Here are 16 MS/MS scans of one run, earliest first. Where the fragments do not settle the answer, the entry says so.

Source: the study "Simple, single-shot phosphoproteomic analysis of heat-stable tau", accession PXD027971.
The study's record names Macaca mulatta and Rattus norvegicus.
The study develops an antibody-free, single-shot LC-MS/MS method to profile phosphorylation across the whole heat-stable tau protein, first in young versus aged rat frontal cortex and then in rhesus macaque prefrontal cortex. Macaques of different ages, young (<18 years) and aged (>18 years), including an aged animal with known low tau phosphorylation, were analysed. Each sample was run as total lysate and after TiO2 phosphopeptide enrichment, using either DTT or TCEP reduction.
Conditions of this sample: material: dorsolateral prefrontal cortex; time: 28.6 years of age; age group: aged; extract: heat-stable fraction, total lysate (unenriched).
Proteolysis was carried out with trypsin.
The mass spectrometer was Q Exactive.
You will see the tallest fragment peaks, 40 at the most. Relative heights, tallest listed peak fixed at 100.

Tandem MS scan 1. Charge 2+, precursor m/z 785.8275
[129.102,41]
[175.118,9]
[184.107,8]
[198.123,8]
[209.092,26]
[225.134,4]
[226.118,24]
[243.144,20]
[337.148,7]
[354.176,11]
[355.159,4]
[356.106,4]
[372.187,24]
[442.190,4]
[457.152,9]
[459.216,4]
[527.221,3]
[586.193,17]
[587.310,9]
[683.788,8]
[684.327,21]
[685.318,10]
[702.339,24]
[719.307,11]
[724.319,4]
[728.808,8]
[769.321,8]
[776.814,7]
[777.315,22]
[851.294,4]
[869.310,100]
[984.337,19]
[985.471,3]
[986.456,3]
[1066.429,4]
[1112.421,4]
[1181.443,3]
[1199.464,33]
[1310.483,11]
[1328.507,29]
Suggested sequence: NKESKDPADETEAD and a sodium ion in place of a proton (+21.982 Da), position not fixed by the fragments (probable)
Peak annotations: 225.134 [b2-H2O], 226.118 [b2-NH3], 243.144 [b2], 354.176 [b3-H2O], 355.159 [b3-NH3], 356.106 [y3], 372.187 [b3], 442.190 [b4-NH3], 457.152 [y4], 459.216 [b4], 586.193 [y5], 587.310 [b5], 683.788 [b12++], 684.327 [b6-H2O], 685.318 [b6-NH3], 702.339 [b6], 719.307 [b13++], 728.808 [y13++], 776.814 [p-H2O++], 777.315 [p-NH3++], 851.294 [y8-H2O], 869.310 [y8], 984.337 [y9], 1112.421 [y10], 1181.443 [y11-H2O], 1199.464 [y11], 1310.483 [y12-H2O], 1328.507 [y12]

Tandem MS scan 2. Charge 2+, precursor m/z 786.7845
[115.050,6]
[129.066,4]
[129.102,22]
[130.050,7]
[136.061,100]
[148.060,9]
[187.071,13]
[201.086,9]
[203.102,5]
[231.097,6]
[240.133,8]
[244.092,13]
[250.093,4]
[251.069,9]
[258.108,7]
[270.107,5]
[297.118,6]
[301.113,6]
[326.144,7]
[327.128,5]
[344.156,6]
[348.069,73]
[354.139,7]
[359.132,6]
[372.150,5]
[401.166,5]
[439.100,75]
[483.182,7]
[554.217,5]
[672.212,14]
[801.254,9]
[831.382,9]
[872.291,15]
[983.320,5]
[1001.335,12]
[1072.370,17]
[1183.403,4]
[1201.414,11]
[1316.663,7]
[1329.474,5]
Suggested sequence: GGEGAEAEAEKCSCCE (confident)
Backbone bonds with an ion: 11 of 15
Peak annotations: 115.050 [b2], 130.050 [y1-H2O], 148.060 [y1], 244.092 [b3], 251.069 [y2], 258.108 [internal EGA], 301.113 [b4], 344.156 [a5], 354.139 [b5-H2O], 372.150 [b5], 401.166 [internal AEAE], 483.182 [b6-H2O], 554.217 [b7-H2O], 672.212 [y6], 801.254 [y7], 872.291 [y8], 983.320 [y9-H2O], 1001.335 [y9], 1072.370 [y10], 1183.403 [y11-H2O], 1201.414 [y11], 1329.474 [y13]

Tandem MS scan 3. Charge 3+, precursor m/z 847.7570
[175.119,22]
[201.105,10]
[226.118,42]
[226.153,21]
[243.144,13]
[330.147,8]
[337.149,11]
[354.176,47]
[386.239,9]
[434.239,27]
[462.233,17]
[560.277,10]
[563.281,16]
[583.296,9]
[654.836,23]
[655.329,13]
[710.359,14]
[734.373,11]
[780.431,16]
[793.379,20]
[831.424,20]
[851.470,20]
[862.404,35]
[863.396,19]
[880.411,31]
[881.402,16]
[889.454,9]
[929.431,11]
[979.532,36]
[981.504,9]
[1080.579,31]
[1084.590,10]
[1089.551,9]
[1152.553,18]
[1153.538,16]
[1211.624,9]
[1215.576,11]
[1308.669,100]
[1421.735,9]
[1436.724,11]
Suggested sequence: QPGPVTN[Deamidated]GQPQQPMTGAASGGYIKR (likely) or QPGPVTNGQ[Deamidated]PQQPMTGAASGGYIKR (unlikely)
Too few site-determining ions to place the modification firmly.
Peak annotations, taking the likeliest candidate: 175.119 [y1], 226.118 [b2], 330.147 [internal PMT], 354.176 [internal QPQ], 462.233 [b5-NH3], 563.281 [b6-NH3], 654.836 [y13++], 710.359 [y14-NH3++], 780.431 [y7], 831.424 [y16++], 851.470 [y8], 862.404 [b9-H2O], 863.396 [b9-NH3], 880.411 [b9], 979.532 [y10], 1080.579 [y11], 1211.624 [y12], 1215.576 [b12-H2O], 1308.669 [y13], 1436.724 [y14]

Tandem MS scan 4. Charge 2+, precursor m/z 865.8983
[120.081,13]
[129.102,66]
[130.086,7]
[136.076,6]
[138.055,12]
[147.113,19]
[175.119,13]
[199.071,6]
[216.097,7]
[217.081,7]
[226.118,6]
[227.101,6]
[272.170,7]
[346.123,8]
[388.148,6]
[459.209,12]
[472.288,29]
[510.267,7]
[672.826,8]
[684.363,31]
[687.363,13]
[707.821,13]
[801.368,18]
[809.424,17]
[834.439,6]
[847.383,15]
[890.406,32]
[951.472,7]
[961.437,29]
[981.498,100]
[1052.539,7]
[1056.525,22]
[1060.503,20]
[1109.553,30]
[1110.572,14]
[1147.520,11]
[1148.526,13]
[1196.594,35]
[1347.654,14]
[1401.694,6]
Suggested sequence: NTN[Deamidated]GFSGAPAEPDLSPR (likely) or N[Deamidated]TNGFSGAPAEPDLSPR (unlikely)
Too few site-determining ions to place the modification firmly.
Peak annotations, taking the likeliest candidate: 120.081 [imm(F)], 175.119 [y1], 199.071 [b2-NH3], 216.097 [b2], 217.081 [internal TN[Deamidated]], 226.118 [internal GAP], 227.101 [internal EP], 272.170 [y2], 388.148 [b4], 472.288 [y4], 684.363 [y6], 981.498 [y9], 1052.539 [y10], 1109.553 [y11], 1196.594 [y12]

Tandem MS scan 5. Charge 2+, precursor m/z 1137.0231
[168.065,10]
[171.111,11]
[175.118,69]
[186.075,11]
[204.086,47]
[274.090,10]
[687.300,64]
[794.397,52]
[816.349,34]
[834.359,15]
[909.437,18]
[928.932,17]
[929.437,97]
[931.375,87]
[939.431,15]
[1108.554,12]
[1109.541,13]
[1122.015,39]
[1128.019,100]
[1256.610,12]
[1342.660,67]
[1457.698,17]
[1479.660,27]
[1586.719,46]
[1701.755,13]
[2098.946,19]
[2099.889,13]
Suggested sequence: GVSGDRDEN[Deamidated]SFSLNSSLSSSAR (likely) or GVSGDRDENSFSLN[Deamidated]SSLSSSAR (unlikely)
Too few site-determining ions to place the modification firmly.
Peak annotations, taking the likeliest candidate: 175.118 [y1], 687.300 [b7], 794.397 [y8], 816.349 [b8], 929.437 [y17++], 931.375 [b9], 1108.554 [y11], 1128.019 [p-H2O++], 1342.660 [y13], 1457.698 [y14], 1479.660 [b14], 1586.719 [y15], 1701.755 [y16], 2098.946 [b21], 2099.889 [y20-NH3]

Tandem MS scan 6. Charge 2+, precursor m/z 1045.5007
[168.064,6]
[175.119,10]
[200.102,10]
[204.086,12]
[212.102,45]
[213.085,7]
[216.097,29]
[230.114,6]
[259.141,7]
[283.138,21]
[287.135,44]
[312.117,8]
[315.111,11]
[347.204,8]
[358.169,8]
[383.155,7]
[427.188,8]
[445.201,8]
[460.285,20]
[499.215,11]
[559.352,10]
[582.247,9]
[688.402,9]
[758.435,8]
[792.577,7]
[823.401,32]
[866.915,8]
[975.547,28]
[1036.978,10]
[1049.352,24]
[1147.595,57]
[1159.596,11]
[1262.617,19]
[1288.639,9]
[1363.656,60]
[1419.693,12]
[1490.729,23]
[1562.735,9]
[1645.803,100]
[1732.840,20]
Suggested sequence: SQAASPGQTN[Deamidated]GDSSLEVLATR (confident)
Backbone bonds with an ion: 13 of 20
Peak annotations: 175.119 [y1], 200.102 [internal QA], 212.102 [internal QT-H2O], 216.097 [b2], 230.114 [internal QT], 259.141 [a3], 283.138 [internal PGQ], 287.135 [b3], 347.204 [y3], 358.169 [b4], 427.188 [b5-H2O], 445.201 [b5], 460.285 [y4], 499.215 [internal PGQTN[Deamidated]], 559.352 [y5], 582.247 [b7-NH3], 688.402 [y6], 823.401 [y16++], 866.915 [y17++], 975.547 [y9], 1036.978 [p-NH3++], 1147.595 [y11], 1262.617 [y12], 1363.656 [y13], 1645.803 [y16], 1732.840 [y17]

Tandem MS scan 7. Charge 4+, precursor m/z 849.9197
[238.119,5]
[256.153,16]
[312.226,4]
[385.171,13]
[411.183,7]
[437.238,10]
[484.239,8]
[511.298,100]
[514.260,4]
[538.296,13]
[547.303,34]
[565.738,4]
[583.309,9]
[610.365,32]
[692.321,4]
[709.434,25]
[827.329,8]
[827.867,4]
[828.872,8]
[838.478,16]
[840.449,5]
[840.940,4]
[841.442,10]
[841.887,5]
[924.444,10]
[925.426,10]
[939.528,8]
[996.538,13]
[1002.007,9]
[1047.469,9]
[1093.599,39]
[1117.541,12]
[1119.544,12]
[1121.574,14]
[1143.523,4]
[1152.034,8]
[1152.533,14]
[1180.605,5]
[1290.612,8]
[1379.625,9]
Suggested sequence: PLPEPSEQEGESVKAGQEPSPEPGTEVVPAAPR picked at isotope +1 (probable)
Backbone bonds with an ion: 9 of 32
Peak annotations: 256.153 [y5++], 385.171 [internal EPGT], 437.238 [b4], 484.239 [internal PGTEV], 511.298 [y5], 538.296 [y11-H2O++], 547.303 [y11++], 583.309 [internal PGTEVV], 610.365 [y6], 709.434 [y7], 838.478 [y8], 939.528 [y9], 996.538 [y10], 1047.469 [b10-NH3], 1093.599 [y11], 1143.523 [b22-NH3++], 1152.034 [b22++], 1152.533 [b22++ isotope], 1379.625 [b13]

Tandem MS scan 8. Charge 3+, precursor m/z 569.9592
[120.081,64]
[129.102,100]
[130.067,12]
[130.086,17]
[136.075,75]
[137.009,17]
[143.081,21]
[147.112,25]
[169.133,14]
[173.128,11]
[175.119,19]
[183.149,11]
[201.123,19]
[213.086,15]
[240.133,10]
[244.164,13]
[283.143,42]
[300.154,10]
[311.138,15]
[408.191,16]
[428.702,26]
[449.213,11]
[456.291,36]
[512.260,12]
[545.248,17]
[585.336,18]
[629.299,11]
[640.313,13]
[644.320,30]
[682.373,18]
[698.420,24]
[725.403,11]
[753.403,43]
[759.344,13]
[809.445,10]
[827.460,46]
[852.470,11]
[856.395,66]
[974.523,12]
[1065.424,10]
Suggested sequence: GFGHIGIAVPDVHSACK (confident)
Backbone bonds with an ion: 8 of 16
Peak annotations: 120.081 [imm(F)], 129.102 [y1-H2O], 130.086 [y1-NH3], 147.112 [y1], 408.191 [y4], 428.702 [y8++], 449.213 [internal PDVH], 512.260 [b5], 545.248 [y5], 644.320 [y6], 725.403 [a8], 753.403 [b8], 759.344 [y7], 852.470 [b9], 856.395 [y8]

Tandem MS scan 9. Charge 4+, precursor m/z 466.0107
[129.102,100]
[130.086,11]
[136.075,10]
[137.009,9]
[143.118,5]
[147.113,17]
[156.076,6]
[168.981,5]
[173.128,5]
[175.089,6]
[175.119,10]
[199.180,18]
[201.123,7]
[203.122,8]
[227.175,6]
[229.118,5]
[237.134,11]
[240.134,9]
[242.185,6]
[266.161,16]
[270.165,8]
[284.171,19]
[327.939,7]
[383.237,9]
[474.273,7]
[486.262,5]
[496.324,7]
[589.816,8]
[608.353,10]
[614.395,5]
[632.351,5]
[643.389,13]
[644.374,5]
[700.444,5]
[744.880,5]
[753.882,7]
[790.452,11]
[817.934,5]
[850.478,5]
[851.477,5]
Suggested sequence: ILKEN[Deamidated]SEQKFFIVHK (possible) or ILKENSEQ[Deamidated]KFFIVHK (possible)
Too few site-determining ions to place the modification firmly.
Peak annotations, taking the likeliest candidate: 129.102 [y1-H2O], 130.086 [y1-NH3], 147.113 [y1], 199.180 [a2], 227.175 [b2], 266.161 [y2-H2O], 284.171 [y2], 383.237 [y3], 496.324 [y4], 643.389 [y5], 744.880 [y12-H2O++], 753.882 [y12++], 790.452 [y6], 817.934 [y13++]

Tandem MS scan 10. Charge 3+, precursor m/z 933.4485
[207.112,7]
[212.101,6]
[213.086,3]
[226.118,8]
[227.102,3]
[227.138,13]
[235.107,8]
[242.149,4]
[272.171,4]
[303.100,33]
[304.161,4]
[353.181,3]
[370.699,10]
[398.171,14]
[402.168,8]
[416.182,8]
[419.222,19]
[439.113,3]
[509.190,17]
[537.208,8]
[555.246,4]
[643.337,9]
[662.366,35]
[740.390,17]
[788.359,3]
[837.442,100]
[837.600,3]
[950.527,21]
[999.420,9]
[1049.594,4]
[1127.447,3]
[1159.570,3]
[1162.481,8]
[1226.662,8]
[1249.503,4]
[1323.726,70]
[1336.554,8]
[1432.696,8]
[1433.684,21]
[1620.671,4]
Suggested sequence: SFYLNYEEKDSEDQVLPPPLEER picked at isotope +1 (probable)
Backbone bonds with an ion: 10 of 22
Peak annotations: 207.112 [a2], 235.107 [b2], 304.161 [y2], 370.699 [y6++], 398.171 [b3], 419.222 [y7++], 643.337 [y5], 740.390 [y6], 788.359 [b6], 837.442 [y7], 950.527 [y8], 1049.594 [y9], 1620.671 [b13]

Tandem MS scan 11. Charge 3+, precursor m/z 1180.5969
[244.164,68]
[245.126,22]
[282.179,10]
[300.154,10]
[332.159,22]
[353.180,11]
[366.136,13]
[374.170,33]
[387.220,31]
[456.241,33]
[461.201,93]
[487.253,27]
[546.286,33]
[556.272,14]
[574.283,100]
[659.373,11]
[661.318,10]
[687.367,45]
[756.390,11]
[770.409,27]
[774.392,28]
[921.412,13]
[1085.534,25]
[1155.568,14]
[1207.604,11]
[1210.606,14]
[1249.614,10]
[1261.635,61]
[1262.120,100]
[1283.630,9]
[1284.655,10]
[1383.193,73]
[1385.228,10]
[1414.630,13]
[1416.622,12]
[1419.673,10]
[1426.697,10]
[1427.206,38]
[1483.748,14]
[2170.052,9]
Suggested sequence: SPFEIISPPASPPEMVGQRVPSAPGQ[Deamidated]ESPIPDPK (unlikely) or SPFEIISPPASPPEMVGQ[Deamidated]RVPSAPGQESPIPDPK (unlikely)
Too few site-determining ions to place the modification firmly.
Peak annotations, taking the likeliest candidate: 244.164 [y2], 245.126 [internal PF], 332.159 [b3], 353.180 [internal SPPA], 374.170 [internal PFE], 456.241 [y4], 461.201 [b4], 487.253 [internal PFEI], 546.286 [a5], 556.272 [b5-H2O], 574.283 [b5], 659.373 [a6], 687.367 [b6], 756.390 [b7-H2O], 774.392 [b7], 1207.604 [y23++], 1427.206 [y28++], 1483.748 [y29++]

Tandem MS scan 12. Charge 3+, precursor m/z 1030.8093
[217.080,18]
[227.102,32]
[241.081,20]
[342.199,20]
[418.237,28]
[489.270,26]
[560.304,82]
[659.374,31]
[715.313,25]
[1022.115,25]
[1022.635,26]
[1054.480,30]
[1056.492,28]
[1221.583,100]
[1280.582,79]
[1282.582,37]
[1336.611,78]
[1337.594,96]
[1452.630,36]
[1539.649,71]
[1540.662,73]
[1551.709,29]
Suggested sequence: FRGAGAASSTDSLDTLS[Phospho]NGPEGC[Carbamidomethyl]VVAAATAR picked at isotope +1 (possible) or FRGAGAASSTDSLDTLS[Phospho]N[Deamidated]GPEGC[Carbamidomethyl]VVAAATAR (unlikely) or FRGAGAASSTDSLDT[Phospho]LSNGPEGC[Carbamidomethyl]VVAAATAR picked at isotope +1 (unlikely)
Peak annotations, taking the likeliest candidate: 217.080 [internal TD], 227.102 [internal PE], 418.237 [y4], 489.270 [y5], 560.304 [b6], 659.374 [y7], 1221.583 [b13], 1280.582 [y27-H3PO4++], 1336.611 [b14], 1539.649 [y15], 1540.662 [y15 isotope]

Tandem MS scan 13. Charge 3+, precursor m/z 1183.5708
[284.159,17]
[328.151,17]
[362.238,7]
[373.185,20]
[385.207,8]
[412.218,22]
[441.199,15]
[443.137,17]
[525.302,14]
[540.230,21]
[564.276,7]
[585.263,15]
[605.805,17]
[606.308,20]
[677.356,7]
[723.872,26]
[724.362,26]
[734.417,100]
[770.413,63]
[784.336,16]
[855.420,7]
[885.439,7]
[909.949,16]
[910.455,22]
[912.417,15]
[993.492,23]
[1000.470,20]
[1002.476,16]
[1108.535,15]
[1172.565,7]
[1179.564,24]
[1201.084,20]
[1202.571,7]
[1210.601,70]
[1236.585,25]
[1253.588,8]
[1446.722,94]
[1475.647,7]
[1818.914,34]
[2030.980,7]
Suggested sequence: STPVSQLGSADFPETPDPFQPLGADSGDPFQSKK picked at isotope +1 (probable)
Backbone bonds with an ion: 11 of 33
Peak annotations: 284.159 [internal PVS], 328.151 [internal PET], 362.238 [y3], 373.185 [internal PFQ], 385.207 [b4], 412.218 [internal PVSQ], 525.302 [internal PVSQL], 540.230 [internal PETPD], 585.263 [internal PDPFQ], 723.872 [y14++], 734.417 [y6], 770.413 [b8], 909.949 [y17++], 910.455 [b10-H2O], 993.492 [y9], 1108.535 [y10], 1172.565 [b12-H2O], 1179.564 [y11], 1236.585 [y12], 1446.722 [y14], 1818.914 [y17], 2030.980 [y19]

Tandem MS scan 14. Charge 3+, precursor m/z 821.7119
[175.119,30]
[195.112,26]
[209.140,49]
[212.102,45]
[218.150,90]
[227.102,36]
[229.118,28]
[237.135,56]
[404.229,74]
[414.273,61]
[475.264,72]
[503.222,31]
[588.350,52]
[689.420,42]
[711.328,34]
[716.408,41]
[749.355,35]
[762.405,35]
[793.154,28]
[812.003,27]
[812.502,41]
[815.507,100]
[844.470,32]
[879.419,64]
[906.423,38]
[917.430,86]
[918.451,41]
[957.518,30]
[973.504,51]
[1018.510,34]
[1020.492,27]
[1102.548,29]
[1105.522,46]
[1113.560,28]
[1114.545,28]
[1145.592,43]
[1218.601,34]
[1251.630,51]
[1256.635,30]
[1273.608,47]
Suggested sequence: ASASGFADFTSFGNEEQQLAWAK picked at isotope +1 (probable)
Backbone bonds with an ion: 9 of 22
Peak annotations: 212.102 [b3-H2O], 218.150 [y2], 404.229 [y3], 475.264 [y4], 503.222 [b6-H2O], 588.350 [y5], 716.408 [y6], 844.470 [y7], 973.504 [y8], 1102.548 [y9], 1273.608 [y11]

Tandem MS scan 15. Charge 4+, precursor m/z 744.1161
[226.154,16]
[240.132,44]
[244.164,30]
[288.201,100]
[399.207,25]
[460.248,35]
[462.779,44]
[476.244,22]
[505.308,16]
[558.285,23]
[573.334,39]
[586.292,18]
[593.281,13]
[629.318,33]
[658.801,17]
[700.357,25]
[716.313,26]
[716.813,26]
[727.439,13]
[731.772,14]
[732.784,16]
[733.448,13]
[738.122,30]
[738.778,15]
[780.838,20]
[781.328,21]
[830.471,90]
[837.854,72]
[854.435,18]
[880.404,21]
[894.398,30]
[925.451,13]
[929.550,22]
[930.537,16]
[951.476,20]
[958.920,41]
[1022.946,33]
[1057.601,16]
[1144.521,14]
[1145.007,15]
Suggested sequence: RVTNDARENEMDENLEQVSGIIGN[Deamidated]LR (confident)
Backbone bonds with an ion: 14 of 25
Peak annotations: 288.201 [y2], 460.248 [y4], 573.334 [y5], 586.292 [b5], 593.281 [b10++], 658.801 [b11++], 716.313 [b12++], 716.813 [b12++ isotope], 780.838 [b13++], 830.471 [y8], 837.854 [b14++], 894.398 [b15++], 925.451 [b8-NH3], 929.550 [y9], 958.920 [b16++], 1022.946 [b17++], 1057.601 [y10], 1144.521 [b20++]

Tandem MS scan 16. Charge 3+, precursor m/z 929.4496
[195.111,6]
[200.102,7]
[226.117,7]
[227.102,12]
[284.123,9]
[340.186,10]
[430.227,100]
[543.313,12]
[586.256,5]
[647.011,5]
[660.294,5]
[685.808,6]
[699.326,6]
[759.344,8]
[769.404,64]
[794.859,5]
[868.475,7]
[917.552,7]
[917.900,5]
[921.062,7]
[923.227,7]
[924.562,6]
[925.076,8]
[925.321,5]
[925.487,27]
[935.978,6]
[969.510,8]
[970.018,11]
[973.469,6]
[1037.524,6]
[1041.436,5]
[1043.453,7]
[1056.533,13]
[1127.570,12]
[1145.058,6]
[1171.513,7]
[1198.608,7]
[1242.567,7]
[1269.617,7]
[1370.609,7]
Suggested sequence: TPHCFLTDQGAAQFAAAMGVPEIPGEK (confident)
Backbone bonds with an ion: 13 of 26
Peak annotations: 200.102 [internal AQ], 227.102 [internal PE], 284.123 [internal PGE], 340.186 [internal PEI], 430.227 [y4], 543.313 [y5], 586.256 [b11++], 685.808 [b13++], 699.326 [b6], 759.344 [b14++], 769.404 [y7], 794.859 [b15++], 868.475 [y8], 925.487 [y9], 1043.453 [b9], 1056.533 [y10], 1127.570 [y11], 1171.513 [b11], 1198.608 [y12], 1370.609 [b13]